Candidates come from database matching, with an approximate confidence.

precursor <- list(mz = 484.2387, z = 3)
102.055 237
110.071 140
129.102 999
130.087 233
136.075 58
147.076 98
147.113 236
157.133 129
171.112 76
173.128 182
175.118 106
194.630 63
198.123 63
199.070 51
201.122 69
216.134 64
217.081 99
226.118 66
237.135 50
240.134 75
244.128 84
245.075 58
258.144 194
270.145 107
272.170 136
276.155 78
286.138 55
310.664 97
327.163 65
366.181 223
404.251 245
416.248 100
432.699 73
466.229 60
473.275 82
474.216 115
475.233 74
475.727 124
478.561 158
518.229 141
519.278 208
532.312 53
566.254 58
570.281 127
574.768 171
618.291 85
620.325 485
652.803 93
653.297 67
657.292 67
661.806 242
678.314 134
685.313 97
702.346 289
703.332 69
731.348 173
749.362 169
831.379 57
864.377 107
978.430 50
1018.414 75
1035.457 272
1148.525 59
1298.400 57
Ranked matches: {"KSSLGNDETDKEK": "99%"}
Mods: none; Formula: C58H99N17O26; Theoretical neutral mass: 1449.6947 Da; Precursor mass error: -0.3 ppm; Intensity explained: 79%; Species: Mus musculus; Precursor neutral mass: 1449.694 Da
Identified fragments:
- 102.055: immonium E
- 129.102: y1-H2O
- 130.087: y1-NH3
- 147.113: y1
- 171.112: internal LG
- 173.128: internal SL-CO
- 198.123: b2-H2O
- 199.070: internal TD-H2O
- 201.122: internal SL
- 216.134: b2
- 217.081: internal TD
- 244.128: internal DK
- 245.075: internal DE
- 258.144: y2-H2O
- 276.155: y2
- 286.138: b3-NH3
- 310.664: y5++
- 366.181: y6-H2O++
- 404.251: y3
- 416.248: b4
- 432.699: y7++
- 473.275: b5
- 474.216: internal ETDK
- 478.561: precursor-NH3+++
- 518.229: y9++
- 519.278: y4
- 566.254: y10-NH3++
- 570.281: b6-NH3
- 574.768: y10++
- 618.291: y11++
- 620.325: y5
- 652.803: b12++
- 653.297: y12-NH3++
- 661.806: y12++
- 685.313: b7-NH3
- 702.346: b7
- 731.348: y6-H2O
- 749.362: y6
- 831.379: b8
- 978.430: y8
- 1018.414: y9-NH3
- 1035.457: y9
- 1148.525: y10

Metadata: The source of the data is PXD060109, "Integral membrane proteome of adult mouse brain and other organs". Origin (species): Mus musculus. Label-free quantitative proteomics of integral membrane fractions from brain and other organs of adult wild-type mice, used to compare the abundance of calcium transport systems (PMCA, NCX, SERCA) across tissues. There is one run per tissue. Sample details: genotype: wild type; material: skeletal muscle; extract: integral membrane fraction (carbonate-extracted); time: adult. The digestion used trypsin.